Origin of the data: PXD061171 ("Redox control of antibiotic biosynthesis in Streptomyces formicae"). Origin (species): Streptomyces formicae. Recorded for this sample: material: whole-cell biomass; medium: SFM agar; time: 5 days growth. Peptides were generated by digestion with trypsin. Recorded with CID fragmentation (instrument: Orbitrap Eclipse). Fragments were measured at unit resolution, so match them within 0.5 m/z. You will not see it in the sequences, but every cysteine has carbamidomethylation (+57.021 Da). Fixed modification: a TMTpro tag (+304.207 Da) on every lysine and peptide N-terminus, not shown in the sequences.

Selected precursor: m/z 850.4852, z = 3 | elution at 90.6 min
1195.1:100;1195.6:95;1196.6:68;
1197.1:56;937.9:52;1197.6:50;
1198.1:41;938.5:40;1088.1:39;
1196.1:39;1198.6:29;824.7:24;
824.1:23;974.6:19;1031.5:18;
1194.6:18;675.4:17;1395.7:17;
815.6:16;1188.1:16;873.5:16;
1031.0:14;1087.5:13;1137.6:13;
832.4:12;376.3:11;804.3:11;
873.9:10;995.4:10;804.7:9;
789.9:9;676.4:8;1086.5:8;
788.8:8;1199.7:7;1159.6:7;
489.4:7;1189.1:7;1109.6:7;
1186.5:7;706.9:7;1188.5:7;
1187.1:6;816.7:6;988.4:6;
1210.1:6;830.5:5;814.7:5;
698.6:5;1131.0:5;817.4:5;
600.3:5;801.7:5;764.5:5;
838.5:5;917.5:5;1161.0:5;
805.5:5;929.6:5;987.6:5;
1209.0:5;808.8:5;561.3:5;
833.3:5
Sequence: AIADEIGYPVLVRPSYVLGGR
Confidence in the match: 99%
Modified residues: only the fixed ones | Mass error: -0.0 ppm | Matched intensity: 25% | Bonds covered: 10 of 20 | Protein's organism: Streptomyces formicae
Fragment assignments:
376.3 b1
489.4 b2
675.4 b4
676.4 b4 13C
706.9 y13^2
764.5 b12-H2O^2
788.8 y14^2
804.3 b5
830.5 y8-H2O
873.5 y16^2
917.5 b6
937.9 y17^2
974.6 b7
987.6 y9-NH3
995.4 y18^2
1031.5 y19^2
1088.1 y20^2
1137.6 b8
1159.6 b19^2
1188.1 b20^2